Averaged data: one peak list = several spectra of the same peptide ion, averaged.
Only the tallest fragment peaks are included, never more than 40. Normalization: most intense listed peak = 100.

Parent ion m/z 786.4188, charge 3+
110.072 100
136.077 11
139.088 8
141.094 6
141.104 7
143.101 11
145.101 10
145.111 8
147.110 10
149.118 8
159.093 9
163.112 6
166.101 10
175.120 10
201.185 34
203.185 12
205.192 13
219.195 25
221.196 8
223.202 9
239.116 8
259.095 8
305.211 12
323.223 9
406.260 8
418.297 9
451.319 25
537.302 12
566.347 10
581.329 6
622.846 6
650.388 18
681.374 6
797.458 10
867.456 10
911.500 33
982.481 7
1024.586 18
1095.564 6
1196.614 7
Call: [iTRAQ8plex]-TMLFNIHTLDWDDK[iTRAQ8plex], 0.99
Monoisotopic mass: 2356.2347 Da
Matched intensity: 57%
Stretches of unproven order: none
Peak assignments:
110.072 100 immonium H
136.077 11 ?
139.088 8 ?
141.094 6 ?
141.104 7 ?
143.101 11 ?
145.101 10 ?
145.111 8 ?
147.110 10 ?
149.118 8 ?
159.093 9 immonium W
163.112 6 ?
166.101 10 ?
175.120 10 ?
201.185 34 ?
203.185 12 ?
205.192 13 ?
219.195 25 ?
221.196 8 ?
223.202 9 ?
239.116 8 HT internal
259.095 8 ?
305.211 12 intact tag
323.223 9 ?
406.260 8 b1
418.297 9 ?
451.319 25 y1
537.302 12 b2
566.347 10 y2
581.329 6 b7^2
622.846 6 b8-H2O^2
650.388 18 b3
681.374 6 y3
797.458 10 b4
867.456 10 y4
911.500 33 b5
982.481 7 y5
1024.586 18 b6
1095.564 6 y6
1196.614 7 y7

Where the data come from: Species of origin: Escherichia coli. The experiment used HCD for fragmentation.